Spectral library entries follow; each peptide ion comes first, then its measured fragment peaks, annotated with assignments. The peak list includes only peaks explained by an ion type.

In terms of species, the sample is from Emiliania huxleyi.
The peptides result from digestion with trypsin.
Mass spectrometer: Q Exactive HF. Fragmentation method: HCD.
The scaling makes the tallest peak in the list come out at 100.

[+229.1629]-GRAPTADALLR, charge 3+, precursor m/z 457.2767
[230.170, 100] [cleaved tag];
[175.119, 30] [y1];
[449.751, 19] [b7 2+];
[158.093, 11] [y1-NH3];
[472.325, 10] [y4];
[222.150, 9] [b2 2+];
[497.304, 7] [b3-NH3];
[485.269, 6] [b8 2+];
[287.192, 6] [b1];
[112.087, 5] [imm(R-NH3)];
[426.267, 5] [b2-NH3];
[271.177, 3] [y2-NH3];
[587.352, 3] [y5];
[658.388, 2] [y6];
[288.203, 2] [y2];
[898.494, 2] [b7]
Probability: 0.99

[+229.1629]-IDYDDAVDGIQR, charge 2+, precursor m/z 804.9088
[230.170, 100] [cleaved tag];
[473.283, 46] [y4];
[175.119, 22] [y1];
[458.281, 22] [b2];
[343.255, 11] [b1];
[851.399, 11] [b5];
[315.259, 11] [a1];
[286.151, 8] [y2-NH3];
[158.093, 6] [y1-NH3];
[758.416, 6] [y7];
[922.436, 5] [b6];
[736.373, 5] [b4];
[136.076, 4] [imm(Y)];
[456.257, 3] [y4-NH3];
[101.072, 3] [imm(Q)]
Probability: 0.99